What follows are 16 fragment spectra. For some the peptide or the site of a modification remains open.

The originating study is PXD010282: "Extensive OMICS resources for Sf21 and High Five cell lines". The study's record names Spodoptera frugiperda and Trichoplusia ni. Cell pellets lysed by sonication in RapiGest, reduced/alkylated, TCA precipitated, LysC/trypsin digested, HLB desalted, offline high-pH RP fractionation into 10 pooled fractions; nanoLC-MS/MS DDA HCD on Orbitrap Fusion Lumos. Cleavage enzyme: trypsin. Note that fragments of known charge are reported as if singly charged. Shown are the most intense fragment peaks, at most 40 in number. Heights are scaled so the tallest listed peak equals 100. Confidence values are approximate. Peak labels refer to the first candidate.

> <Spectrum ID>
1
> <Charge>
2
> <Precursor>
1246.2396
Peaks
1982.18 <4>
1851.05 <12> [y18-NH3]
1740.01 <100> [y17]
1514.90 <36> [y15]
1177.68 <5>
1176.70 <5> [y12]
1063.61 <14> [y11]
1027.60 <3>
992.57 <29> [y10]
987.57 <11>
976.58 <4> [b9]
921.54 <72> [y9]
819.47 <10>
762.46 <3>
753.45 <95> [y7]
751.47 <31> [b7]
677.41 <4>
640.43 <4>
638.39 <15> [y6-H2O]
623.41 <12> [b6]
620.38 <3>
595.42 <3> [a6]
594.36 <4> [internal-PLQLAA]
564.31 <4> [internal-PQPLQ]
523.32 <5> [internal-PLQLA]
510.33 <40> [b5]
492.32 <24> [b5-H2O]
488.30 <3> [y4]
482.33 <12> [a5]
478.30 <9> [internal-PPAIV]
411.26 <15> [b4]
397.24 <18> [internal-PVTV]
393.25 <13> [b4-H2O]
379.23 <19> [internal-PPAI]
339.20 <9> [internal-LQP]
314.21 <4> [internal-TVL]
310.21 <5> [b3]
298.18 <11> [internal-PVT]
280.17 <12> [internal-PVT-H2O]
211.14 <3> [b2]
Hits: {"IPVTVLQPQPLQLAAPAPPAIVEK isolated at M+1": "firm, 99%"}

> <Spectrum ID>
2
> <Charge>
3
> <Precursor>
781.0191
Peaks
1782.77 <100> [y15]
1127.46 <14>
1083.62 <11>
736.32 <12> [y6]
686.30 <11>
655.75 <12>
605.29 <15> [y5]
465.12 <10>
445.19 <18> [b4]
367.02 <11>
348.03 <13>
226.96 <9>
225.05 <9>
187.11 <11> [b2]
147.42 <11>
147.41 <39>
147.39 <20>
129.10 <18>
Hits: {"SVEEIPPVEYAC(cam)ETMEATER isolated at M+1": "good, 90%"}

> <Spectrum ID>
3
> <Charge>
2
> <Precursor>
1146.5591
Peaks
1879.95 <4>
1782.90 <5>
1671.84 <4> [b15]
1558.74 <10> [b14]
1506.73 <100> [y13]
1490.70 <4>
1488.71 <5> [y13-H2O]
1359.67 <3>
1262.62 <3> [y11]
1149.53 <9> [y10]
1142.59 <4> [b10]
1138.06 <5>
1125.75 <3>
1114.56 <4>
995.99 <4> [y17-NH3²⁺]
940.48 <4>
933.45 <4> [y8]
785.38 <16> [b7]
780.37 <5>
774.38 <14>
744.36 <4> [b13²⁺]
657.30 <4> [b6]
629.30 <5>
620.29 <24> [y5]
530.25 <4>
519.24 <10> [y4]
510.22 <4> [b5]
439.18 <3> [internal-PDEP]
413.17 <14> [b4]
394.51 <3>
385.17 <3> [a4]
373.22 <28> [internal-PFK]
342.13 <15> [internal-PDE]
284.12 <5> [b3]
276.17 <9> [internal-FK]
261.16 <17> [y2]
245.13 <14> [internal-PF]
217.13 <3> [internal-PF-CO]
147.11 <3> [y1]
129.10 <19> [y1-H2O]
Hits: {"APDEPFKPFLTDEAITEENK isolated at M+1": "firm, 99%"}

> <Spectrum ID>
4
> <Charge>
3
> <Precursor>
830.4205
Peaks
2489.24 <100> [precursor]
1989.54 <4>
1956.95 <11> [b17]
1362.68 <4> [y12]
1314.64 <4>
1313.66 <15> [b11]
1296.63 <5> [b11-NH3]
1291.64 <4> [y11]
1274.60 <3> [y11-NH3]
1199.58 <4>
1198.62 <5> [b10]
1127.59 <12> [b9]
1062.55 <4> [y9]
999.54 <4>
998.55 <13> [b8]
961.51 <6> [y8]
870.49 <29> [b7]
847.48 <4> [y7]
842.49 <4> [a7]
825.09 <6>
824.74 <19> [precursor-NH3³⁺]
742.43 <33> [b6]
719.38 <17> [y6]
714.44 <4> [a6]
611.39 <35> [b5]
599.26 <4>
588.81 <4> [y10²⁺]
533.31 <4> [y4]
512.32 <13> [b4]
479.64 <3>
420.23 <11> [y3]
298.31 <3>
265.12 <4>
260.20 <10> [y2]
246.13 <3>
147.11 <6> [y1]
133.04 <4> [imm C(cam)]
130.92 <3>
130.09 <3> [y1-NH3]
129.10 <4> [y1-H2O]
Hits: {"RILEVMQQEAN(deam)NTNKGEIC(cam)LK": "firm, 99%"}

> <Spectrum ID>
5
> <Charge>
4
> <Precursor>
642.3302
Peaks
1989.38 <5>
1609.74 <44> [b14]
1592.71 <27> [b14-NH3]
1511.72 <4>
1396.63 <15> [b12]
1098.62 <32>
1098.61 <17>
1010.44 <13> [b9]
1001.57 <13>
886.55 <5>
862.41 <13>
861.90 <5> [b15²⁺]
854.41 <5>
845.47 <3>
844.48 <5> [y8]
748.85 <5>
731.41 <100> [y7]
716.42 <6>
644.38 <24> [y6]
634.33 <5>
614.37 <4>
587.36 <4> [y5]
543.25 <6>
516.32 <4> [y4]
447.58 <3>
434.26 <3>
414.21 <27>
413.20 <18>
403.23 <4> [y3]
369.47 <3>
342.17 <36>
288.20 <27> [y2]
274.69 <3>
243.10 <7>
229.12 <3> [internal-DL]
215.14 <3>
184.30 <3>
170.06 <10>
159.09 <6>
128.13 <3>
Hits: {"VTDHVN(deam)DLDKEEVNIISGALDLR": "fair, 75%"}

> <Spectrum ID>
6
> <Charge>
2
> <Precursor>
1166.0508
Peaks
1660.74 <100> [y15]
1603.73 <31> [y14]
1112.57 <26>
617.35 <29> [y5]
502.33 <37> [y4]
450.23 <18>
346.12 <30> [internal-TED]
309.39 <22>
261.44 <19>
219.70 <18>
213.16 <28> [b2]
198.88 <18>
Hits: {"VLTEDLGGTSSC(cam)TEYTN(deam)EIIK": "good, 85%"}

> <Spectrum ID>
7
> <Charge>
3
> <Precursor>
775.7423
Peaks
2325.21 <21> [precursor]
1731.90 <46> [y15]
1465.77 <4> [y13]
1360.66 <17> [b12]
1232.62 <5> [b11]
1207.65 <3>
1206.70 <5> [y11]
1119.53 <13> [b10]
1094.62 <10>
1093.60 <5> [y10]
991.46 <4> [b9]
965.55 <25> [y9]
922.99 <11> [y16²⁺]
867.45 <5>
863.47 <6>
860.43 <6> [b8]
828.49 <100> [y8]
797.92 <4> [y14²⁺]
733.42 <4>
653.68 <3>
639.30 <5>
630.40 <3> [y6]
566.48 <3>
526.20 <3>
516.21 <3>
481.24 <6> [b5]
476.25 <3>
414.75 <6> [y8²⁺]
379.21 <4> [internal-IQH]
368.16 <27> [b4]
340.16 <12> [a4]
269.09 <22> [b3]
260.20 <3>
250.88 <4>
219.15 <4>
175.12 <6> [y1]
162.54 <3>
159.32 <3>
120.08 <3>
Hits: {"D(-h2o)GNVLLHEMQIQHPTASLIAR": "good, 85%"}

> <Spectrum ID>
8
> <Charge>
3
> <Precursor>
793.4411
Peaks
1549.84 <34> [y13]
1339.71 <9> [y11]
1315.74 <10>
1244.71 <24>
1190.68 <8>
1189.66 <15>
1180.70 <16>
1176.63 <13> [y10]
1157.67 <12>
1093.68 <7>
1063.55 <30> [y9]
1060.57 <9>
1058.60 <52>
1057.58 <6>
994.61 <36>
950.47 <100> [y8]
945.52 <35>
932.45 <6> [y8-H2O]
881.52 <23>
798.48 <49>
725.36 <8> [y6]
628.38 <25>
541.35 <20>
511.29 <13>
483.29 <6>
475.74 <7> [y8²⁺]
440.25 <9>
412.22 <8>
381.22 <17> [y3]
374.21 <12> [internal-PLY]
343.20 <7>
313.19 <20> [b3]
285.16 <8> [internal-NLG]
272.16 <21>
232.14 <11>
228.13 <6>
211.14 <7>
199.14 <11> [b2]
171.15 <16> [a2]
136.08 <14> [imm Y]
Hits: {"VVNLGMITPLYILPQNTEPHK isolated at M+1": "firm, 99%"}

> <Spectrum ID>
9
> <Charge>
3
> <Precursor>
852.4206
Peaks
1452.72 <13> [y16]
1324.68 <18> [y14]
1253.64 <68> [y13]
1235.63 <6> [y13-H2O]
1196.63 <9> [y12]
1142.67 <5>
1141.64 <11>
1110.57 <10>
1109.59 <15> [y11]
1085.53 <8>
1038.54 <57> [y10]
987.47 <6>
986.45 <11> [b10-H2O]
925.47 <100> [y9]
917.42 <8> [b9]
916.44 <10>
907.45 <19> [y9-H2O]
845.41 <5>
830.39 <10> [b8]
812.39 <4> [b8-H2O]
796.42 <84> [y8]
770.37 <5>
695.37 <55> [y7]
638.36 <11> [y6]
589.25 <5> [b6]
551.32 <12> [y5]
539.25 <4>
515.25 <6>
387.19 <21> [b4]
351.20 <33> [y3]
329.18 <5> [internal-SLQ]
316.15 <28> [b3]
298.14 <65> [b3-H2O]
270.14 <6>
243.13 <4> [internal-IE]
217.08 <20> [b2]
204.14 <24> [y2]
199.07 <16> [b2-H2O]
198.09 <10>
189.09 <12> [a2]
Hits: {"DTVAN(deam)SLQSSVGAAGSAIETGSSLFGK": "good, 95%"}

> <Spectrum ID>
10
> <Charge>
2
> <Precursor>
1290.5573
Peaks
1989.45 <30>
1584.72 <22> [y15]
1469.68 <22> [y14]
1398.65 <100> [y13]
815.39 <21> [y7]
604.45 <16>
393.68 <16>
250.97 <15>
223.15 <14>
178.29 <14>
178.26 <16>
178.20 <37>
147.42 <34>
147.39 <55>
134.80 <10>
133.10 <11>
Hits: {"FAM(ox)EATQ(deam)AEDAPGNSEVGPLDEER": "tentative, 45%", "FAM(ox)EATQAEDAPGNSEVGPLDEER isolated at M+1": "speculative, 10%"}

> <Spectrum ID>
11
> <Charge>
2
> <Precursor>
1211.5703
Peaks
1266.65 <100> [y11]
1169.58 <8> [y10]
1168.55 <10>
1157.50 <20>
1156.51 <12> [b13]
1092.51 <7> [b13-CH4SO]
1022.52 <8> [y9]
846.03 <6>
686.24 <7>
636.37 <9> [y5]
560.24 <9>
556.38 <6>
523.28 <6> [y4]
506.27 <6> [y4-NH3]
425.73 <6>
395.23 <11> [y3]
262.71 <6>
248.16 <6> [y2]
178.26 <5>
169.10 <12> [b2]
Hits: {"PAVGGAGGM(ox)QNAEPFGEEALQFTK": "good, 90%"}

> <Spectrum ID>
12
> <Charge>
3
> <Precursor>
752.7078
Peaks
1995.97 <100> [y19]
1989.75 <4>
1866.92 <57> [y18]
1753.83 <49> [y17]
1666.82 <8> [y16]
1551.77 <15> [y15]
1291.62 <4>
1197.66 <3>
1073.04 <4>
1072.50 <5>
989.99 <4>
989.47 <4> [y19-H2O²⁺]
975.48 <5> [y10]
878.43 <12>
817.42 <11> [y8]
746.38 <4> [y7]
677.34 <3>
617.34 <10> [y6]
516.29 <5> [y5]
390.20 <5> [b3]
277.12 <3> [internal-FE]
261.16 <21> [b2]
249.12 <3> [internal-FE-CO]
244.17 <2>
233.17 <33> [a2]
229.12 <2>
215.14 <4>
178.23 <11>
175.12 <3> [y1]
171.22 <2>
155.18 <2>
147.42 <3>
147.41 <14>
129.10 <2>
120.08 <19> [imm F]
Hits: {"LFEISDVVLQDSAAETGAVNR + a sodium ion in place of a proton (+21.982 Da) (site open)": "good, 90%"}

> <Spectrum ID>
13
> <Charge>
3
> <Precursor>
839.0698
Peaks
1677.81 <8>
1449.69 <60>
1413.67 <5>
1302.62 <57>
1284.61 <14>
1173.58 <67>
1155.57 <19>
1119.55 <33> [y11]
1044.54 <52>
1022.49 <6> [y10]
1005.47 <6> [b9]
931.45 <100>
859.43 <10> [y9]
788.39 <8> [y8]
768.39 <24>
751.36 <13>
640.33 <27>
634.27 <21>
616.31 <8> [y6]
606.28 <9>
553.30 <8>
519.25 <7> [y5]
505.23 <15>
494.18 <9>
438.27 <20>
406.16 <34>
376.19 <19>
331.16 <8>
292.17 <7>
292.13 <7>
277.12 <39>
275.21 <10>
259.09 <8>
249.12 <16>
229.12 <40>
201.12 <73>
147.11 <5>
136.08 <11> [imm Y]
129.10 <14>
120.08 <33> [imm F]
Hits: {"KDPEGPYAFYNIPYATAPTGADR isolated at M+1": "good, 90%"}

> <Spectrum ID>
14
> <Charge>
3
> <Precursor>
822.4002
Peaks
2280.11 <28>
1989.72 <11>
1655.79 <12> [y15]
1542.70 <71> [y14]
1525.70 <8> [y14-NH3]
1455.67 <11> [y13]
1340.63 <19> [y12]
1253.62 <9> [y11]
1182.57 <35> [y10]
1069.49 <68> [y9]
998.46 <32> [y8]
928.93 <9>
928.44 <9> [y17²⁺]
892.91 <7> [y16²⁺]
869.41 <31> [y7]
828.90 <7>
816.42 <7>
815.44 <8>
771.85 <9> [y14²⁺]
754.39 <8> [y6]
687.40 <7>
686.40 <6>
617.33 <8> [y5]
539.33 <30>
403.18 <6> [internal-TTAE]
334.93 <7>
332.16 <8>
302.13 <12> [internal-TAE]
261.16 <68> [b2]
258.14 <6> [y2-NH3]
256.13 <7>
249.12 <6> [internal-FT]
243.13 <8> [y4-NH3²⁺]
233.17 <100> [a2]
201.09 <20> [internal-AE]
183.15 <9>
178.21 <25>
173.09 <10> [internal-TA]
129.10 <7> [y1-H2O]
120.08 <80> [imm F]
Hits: {"FIFTTAELSDSALAEDHN(deam)NIQK": "tentative, 45%", "FIFTTAELSDSALAEDHNN(deam)IQK": "tentative, 45%", "FIFTTAELSDSALAEDHNNIQ(deam)K": "speculative, 10%"}

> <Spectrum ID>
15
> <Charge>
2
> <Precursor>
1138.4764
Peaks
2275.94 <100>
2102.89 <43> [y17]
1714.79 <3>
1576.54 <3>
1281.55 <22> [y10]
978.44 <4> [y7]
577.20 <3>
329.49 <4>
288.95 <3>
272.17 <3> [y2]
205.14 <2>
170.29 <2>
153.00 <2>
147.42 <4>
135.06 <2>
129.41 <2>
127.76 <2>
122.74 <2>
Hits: {"GDANYNMLDTSDVC(cam)C(cam)MRPR isolated at M+1": "tentative, 60%"}

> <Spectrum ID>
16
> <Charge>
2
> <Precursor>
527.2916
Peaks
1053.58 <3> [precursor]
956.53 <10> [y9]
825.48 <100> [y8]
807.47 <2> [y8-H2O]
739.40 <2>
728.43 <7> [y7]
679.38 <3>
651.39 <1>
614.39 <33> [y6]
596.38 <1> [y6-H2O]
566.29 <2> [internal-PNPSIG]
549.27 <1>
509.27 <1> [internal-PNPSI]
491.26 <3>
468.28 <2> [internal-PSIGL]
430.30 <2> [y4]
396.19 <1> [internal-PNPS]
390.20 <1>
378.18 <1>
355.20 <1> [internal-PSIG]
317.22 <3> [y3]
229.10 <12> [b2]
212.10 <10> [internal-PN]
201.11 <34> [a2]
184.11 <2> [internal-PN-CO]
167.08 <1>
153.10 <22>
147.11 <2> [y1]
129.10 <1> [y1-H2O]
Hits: {"PMPNPSIGLK": "firm, 99%"}